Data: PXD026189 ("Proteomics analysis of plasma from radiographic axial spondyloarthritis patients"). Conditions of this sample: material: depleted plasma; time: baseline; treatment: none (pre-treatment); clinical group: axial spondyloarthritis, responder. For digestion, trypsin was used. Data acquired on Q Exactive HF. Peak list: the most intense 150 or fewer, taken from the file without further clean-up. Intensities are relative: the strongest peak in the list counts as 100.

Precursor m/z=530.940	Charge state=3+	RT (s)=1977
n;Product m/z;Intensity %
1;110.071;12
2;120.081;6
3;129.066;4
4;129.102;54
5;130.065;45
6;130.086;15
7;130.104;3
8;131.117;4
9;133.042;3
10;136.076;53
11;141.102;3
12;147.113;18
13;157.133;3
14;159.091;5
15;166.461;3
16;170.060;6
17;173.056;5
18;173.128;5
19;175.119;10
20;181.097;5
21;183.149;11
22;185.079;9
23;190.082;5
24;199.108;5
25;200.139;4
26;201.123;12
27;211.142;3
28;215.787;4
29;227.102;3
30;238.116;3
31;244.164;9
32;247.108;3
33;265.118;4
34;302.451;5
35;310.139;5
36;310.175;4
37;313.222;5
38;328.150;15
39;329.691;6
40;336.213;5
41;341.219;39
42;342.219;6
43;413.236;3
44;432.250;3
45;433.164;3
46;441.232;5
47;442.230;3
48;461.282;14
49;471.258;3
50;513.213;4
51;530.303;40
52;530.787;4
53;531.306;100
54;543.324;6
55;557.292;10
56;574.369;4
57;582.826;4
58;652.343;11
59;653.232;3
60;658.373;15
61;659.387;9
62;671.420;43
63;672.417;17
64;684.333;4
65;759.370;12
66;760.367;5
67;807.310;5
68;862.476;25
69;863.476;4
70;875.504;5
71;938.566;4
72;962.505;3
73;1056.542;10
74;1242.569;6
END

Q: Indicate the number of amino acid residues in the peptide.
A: Number of residues: 15.

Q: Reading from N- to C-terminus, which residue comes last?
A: K = lysine.

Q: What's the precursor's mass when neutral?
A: First m/z − 1.00728, then × 3: 1589.798 Da.

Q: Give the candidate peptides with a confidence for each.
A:
* AGYC(+57.02)SNPGIPIGTRK - 99%

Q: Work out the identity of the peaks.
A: 129.066 is b2, 129.102 is y1-H2O, 130.086 is y1-NH3, 130.104 is y1-H2O M+1, 133.042 is Imm-C(cam), 136.076 is Imm-Y, 147.113 is y1, 336.213 is y6++, 461.282 is y4, 574.369 is y5, 653.232 is b6, 671.420 is y6, 807.310 is b8, 938.566 is y9

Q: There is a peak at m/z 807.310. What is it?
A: Assignment for m/z 807.310: b8, i.e. the first 8 residues (AGYCSNPG), charge 1+.

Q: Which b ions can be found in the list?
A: b2, b6 and b8.